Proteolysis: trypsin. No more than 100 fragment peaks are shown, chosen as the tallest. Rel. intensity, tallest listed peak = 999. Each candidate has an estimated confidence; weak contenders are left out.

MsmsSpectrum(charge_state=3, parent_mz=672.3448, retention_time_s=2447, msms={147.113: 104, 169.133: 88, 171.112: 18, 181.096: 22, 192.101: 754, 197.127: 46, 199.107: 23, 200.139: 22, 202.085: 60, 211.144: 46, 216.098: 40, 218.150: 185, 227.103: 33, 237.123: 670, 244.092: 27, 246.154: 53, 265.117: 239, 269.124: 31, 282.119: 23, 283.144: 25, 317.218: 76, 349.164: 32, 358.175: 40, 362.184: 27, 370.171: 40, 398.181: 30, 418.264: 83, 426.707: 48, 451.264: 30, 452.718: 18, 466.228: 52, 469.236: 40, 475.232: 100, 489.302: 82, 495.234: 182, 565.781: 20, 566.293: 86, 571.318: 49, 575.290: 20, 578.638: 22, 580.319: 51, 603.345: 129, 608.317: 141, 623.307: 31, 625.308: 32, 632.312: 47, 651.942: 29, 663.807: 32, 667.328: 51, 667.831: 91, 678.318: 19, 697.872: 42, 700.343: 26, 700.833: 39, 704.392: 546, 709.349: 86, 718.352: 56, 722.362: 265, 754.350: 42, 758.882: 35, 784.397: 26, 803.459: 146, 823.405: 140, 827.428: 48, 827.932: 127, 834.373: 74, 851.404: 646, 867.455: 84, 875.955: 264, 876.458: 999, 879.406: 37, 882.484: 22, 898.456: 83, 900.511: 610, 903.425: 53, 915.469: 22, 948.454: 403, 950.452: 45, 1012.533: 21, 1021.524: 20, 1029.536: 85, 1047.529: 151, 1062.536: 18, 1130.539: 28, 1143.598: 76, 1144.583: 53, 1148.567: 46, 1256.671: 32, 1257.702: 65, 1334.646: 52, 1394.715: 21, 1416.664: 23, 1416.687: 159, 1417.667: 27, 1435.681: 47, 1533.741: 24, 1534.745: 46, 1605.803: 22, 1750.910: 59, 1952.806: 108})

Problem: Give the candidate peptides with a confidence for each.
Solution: {"YTPPYHLNEPVTNATVAK": 0.99}

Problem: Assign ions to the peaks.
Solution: {"147.113": "y1", "218.150": "y2", "317.218": "y3", "418.264": "y4", "489.302": "y5", "603.345": "y6", "704.392": "y7", "803.459": "y8", "900.511": "y9", "1143.598": "y11", "1256.671": "y12", "827.428": "y15++", "1750.910": "y16", "875.955": "y16++", "265.117": "b2", "200.139": "y2-H2O", "1012.533": "y10-NH3", "237.123": "a2", "358.175": "PPY internal", "398.181": "PYH internal", "495.234": "PPYH internal", "608.317": "PPYHL internal", "625.308": "PYHLN internal", "722.362": "PPYHLN internal", "754.350": "PYHLNE internal"}

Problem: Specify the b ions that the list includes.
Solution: b2.

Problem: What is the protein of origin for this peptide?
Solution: Dehydrogenase FUB6 (SMACR_05844, A0A8S8ZIN7), residues 68 to 85.

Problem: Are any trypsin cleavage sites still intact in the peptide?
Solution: None present.

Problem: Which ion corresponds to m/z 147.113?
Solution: m/z 147.113: y1, the last residue (K), charge 1+.